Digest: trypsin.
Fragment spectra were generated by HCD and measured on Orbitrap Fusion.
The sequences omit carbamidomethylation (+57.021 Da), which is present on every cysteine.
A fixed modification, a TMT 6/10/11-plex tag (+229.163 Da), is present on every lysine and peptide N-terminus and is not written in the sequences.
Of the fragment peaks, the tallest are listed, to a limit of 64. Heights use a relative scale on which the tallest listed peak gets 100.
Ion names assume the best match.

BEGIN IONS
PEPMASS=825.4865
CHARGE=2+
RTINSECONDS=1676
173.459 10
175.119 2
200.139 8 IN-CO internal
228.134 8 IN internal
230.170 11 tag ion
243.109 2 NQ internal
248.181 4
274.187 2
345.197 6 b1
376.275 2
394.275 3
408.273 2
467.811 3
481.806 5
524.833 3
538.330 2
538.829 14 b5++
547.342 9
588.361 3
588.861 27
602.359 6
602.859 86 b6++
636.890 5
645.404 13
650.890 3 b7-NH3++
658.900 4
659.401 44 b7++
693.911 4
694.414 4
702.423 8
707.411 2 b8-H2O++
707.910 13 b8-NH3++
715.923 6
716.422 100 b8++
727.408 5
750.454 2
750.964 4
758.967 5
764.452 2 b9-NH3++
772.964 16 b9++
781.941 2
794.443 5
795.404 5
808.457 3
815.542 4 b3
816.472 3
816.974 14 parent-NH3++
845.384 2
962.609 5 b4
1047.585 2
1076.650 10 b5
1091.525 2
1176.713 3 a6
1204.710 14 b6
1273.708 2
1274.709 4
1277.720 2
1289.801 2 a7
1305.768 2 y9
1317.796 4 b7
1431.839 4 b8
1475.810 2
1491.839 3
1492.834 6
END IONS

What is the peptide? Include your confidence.
DKLFNQINIS (confident)